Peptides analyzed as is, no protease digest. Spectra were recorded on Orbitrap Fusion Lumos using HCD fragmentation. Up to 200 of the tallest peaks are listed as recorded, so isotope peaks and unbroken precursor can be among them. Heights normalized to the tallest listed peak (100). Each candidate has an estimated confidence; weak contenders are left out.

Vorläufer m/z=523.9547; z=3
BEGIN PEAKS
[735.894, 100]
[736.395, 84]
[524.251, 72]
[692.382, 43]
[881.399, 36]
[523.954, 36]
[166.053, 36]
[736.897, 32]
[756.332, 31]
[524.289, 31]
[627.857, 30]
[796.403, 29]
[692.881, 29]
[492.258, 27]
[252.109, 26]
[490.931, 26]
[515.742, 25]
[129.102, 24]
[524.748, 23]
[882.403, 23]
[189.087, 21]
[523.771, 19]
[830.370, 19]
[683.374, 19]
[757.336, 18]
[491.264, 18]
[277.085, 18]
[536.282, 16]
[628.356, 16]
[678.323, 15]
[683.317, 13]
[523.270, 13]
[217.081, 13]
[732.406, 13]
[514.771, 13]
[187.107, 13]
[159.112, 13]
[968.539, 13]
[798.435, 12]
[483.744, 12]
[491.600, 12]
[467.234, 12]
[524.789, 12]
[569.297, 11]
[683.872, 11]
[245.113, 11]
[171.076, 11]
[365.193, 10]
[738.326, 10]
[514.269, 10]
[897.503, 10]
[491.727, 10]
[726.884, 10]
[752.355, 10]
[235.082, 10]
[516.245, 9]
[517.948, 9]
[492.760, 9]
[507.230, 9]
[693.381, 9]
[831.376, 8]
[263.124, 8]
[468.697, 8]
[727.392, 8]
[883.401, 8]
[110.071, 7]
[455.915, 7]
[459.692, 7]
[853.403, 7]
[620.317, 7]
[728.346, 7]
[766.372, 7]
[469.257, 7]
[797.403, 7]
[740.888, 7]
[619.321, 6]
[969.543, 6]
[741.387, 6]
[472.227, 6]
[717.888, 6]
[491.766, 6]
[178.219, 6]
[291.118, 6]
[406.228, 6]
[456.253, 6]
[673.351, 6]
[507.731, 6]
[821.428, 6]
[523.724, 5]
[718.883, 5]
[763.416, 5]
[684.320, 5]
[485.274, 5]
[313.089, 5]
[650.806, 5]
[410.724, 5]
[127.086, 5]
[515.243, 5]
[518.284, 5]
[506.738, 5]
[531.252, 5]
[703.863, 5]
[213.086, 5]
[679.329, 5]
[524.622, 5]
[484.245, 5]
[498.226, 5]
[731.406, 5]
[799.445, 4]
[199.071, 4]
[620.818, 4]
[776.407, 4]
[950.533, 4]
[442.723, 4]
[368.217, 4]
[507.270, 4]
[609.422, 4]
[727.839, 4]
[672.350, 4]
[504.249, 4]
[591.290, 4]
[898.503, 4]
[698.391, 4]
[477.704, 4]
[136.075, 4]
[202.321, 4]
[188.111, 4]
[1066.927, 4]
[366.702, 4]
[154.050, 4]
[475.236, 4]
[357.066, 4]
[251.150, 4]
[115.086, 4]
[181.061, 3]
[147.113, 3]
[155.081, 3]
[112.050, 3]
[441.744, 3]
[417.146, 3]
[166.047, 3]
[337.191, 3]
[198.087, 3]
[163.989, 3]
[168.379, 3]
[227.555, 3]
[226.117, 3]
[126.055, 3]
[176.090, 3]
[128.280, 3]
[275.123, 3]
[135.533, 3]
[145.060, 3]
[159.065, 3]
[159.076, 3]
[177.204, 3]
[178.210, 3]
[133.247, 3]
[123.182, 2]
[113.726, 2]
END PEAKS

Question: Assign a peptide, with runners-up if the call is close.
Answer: VSEGTKAVTKYTSAK [0.99]

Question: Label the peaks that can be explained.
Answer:
m/z 147.113: y1
m/z 406.228: y4
m/z 569.297: y5
m/z 798.435: y7
m/z 897.503: y8
m/z 968.539: y9
m/z 627.857: y12++
m/z 692.382: y13++
m/z 735.894: y14++
m/z 490.931: y14+++
m/z 187.107: b2
m/z 673.351: b7
m/z 129.102: y1-H2O
m/z 950.533: y9-H2O
m/z 683.374: y13-H2O++
m/z 726.884: y14-H2O++
m/z 703.863: b14-NH3++
m/z 159.112: a2
m/z 517.948: precursor-H2O+++
m/z 523.954: precursor+++
m/z 136.075: immonium Y
m/z 188.111: b2 isotope
m/z 491.264: y14+++ isotope
m/z 491.600: y14+++ 2nd isotope
m/z 518.284: precursor-H2O+++ isotope
m/z 524.289: precursor+++ isotope
m/z 524.622: precursor+++ 2nd isotope
m/z 628.356: y12++ isotope
m/z 683.872: y13-H2O++ isotope
m/z 692.881: y13++ isotope
m/z 693.381: y13++ 2nd isotope
m/z 727.392: y14-H2O++ isotope
m/z 736.395: y14++ isotope
m/z 736.897: y14++ 2nd isotope
m/z 799.445: y7 isotope
m/z 898.503: y8 isotope
m/z 969.543: y9 isotope